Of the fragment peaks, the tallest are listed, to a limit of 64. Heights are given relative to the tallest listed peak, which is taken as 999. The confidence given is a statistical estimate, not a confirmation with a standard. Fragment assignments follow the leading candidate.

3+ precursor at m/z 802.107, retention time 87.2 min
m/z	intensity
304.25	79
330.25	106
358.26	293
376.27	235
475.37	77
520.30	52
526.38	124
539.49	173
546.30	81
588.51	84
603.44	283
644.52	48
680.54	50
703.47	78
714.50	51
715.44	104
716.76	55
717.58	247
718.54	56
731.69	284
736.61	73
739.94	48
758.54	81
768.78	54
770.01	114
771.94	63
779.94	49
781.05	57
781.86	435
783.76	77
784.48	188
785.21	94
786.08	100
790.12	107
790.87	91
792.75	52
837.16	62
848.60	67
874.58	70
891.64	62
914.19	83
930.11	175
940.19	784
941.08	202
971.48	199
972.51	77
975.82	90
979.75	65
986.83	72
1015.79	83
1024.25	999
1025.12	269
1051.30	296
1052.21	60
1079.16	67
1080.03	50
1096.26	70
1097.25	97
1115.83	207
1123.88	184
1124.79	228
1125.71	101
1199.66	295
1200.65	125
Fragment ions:
mz,ion
304.25,y2 +ER
546.30,y4 +LE
874.58,y8
971.48,y9 +P
1199.66,y11 +PM
891.64,y14++ +PK[+229.1629]Q
940.19,y15++ +P
975.82,y16++ +A
1024.25,y17++ +P
358.26,b1 +[+229.1629]-Q
526.38,b3 +PA
539.49,b6++ +PPK[+229.1629]
603.44,b7++ +Q
717.58,b9++ +PM
837.16,b12++ +PAA
930.11,b14++ +GE
986.83,b15++ +L
1051.30,b16++ +E
1115.83,b17++ +E
714.50,y6-H2O
715.44,y6-NH3
703.47,b5-NH3
330.25,a1
972.51,y9 isotope
1200.65,y11 isotope
Sequence: [+229.1629]-QPAPPK[+229.1629]QPMPAAGELEER, probability 99%
PTMs: a TMT 6/10/11-plex tag on the N-terminus and a TMT 6/10/11-plex tag on K6 | Formula: C100[13C]8H176N26[15N]2O31S | Theoretical neutral mass: 2403.2986 Da | Share of listed intensity explained: 55% | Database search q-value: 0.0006 | From protein: Formin-like protein 1 (FMNL1, O95466) | Position in protein: 21-38 | Observed mass: 2403.299 Da

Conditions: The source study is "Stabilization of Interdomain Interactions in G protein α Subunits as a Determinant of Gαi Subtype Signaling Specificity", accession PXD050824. In terms of species, the sample is from Homo sapiens. Protease: trypsin. Acquired on Orbitrap Fusion with CID. Expect fragment mass errors of up to 0.5 m/z.